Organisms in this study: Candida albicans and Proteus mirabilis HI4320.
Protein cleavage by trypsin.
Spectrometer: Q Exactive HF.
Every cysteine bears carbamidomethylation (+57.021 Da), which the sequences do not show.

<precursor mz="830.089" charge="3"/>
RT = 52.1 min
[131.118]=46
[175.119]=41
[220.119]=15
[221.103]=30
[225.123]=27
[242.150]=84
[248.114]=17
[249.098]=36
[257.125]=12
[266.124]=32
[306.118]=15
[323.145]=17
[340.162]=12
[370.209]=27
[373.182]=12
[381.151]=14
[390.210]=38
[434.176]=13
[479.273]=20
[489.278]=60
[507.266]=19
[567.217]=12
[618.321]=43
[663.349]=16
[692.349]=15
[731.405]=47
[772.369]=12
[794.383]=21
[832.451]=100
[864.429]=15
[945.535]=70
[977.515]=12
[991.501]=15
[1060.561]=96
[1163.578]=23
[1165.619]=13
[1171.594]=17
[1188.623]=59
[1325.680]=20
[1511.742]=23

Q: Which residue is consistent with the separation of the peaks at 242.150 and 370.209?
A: It works out to 128.059, which fits glutamine (Q) (residue mass 128.059).

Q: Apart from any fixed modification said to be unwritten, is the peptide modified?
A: The answer is no.

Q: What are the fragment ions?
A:
- 832.451: y7+
- 1060.561: y9+
- 242.150: b2+
- 945.535: y8+
- 489.278: y4+
- 1188.623: y10+
- 731.405: y6+
- 618.321: y5+
- 175.119: y1+
- 390.210: y3+
- 266.124: int(QH)
- 370.209: b3+
- 225.123: b2-NH3+
- 1511.742: y13+
- 1163.578: b11+
- 1325.680: y11+
- 479.273: a4+
- 507.266: b4+
- 323.145: int(QHG)
- 1171.594: y10-NH3+
- 663.349: y11++
- 864.429: b8+
- 991.501: y18++
- 692.349: b6+
- 381.151: int(HQD)
- 977.515: b9+
- 373.182: y3-NH3+
- 772.369: b14++
- 257.125: int(QQ)

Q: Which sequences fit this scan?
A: {"LQQHGQTALGEHQDITLEVSQR": "99%"}

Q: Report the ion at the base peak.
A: Ion: y7+. m/z: 832.451. Corresponds to the last 7 residues (TLEVSQR), charge 1+.

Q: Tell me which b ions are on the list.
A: b2, b3, b4, b6, b8, b9, b11 and b14.

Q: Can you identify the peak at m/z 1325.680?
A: m/z: 1325.680 | Ion: y11+ | Description: the last 11 residues (HQDITLEVSQR), charge 1+